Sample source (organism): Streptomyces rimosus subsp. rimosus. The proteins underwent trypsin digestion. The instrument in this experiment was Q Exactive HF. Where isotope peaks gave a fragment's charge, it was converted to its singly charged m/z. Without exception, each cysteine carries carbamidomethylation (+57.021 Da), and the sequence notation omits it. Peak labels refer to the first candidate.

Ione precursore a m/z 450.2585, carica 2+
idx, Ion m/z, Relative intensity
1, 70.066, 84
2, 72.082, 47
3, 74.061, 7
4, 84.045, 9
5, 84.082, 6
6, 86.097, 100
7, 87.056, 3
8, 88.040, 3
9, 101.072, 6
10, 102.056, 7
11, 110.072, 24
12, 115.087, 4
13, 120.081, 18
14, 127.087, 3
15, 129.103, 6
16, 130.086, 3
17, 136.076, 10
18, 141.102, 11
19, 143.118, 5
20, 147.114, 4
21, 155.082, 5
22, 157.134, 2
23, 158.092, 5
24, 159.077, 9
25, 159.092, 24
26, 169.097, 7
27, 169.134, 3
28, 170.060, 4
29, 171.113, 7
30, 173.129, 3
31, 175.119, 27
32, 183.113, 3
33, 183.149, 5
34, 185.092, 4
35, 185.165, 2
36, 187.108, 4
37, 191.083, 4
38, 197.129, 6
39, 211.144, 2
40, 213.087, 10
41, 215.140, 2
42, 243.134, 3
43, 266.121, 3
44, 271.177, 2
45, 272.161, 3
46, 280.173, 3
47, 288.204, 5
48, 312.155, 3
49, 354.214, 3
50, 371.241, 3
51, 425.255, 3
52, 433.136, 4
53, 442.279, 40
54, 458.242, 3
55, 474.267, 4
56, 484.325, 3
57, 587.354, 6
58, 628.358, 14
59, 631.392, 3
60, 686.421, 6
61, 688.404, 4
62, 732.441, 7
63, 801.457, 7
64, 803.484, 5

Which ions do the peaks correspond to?
m/z 70.066: imm(P)
m/z 74.061: a1+
m/z 86.097: imm(L/I)
m/z 127.087: int. PG-CO
m/z 143.118: int. GL-CO
m/z 155.082: int. PG
m/z 158.092: y1-NH3+
m/z 159.077: b2+
m/z 159.092: imm(W)
m/z 171.113: int. GL
m/z 175.119: y1+
m/z 271.177: y2-NH3+
m/z 272.161: b3+
m/z 288.204: y2+
m/z 425.255: y4-NH3+
m/z 442.279: y4+
m/z 458.242: b4+
m/z 628.358: y5+

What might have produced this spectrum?
TGLWPGLR (0.98)